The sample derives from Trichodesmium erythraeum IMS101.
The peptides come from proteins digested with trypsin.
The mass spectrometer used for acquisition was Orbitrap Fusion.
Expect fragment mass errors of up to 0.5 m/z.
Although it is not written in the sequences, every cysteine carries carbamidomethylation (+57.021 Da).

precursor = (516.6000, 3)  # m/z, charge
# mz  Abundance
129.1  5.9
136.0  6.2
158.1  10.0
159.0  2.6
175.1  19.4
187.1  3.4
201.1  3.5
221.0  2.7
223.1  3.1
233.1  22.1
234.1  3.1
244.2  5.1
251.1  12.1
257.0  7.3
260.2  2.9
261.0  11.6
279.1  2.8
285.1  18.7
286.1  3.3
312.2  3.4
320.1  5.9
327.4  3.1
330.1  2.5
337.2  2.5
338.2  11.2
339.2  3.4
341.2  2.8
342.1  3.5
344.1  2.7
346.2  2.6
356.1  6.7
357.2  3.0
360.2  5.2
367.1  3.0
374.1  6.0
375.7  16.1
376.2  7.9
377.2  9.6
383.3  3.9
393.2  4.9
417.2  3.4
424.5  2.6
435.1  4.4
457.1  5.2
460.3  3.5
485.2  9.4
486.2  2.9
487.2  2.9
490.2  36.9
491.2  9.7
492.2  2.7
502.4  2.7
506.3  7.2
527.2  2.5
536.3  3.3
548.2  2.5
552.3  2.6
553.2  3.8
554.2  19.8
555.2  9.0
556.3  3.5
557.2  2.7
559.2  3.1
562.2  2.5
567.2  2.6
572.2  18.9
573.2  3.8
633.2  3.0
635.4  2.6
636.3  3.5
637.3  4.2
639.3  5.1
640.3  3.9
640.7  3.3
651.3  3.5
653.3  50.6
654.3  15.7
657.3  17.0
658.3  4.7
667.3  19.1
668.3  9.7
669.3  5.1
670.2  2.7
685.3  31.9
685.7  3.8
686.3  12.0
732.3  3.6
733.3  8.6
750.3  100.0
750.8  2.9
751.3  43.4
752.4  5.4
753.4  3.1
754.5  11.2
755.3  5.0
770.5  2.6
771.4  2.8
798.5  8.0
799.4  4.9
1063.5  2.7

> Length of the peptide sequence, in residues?
13 residues.

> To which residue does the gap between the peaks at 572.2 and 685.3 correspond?
Spacing 113.1 -> leucine or isoleucine (L/I), residue mass 113.1.

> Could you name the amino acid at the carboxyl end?
It is arginine (R).

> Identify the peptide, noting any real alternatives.
HFAESLIPYLSDR
Confidence in the match: 99%

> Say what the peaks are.
136.0 Y immonium, 158.1 y1-NH3+, 175.1 y1+, 285.1 b2+, 338.2 b3-H2O+, 356.1 b3+, 375.7 y6++, 377.2 y3+, 485.2 b4+, 486.2 b4+ isotope, 490.2 y4+, 491.2 y4+ isotope, 554.2 b5-H2O+, 555.2 b5-H2O+ isotope, 572.2 b5+, 573.2 b5+ isotope, 636.3 y5-NH3+, 653.3 y5+, 654.3 y5+ isotope, 667.3 b6-H2O+, 668.3 b6-H2O+ isotope, 685.3 b6+, 733.3 y6-NH3+, 750.3 y6+, 798.5 b7+, 799.4 b7+ isotope, 1063.5 y9+

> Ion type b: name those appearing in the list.
b2, b3, b4, b5, b6 and b7.

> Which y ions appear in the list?
y1, y3, y4, y5, y6 and y9.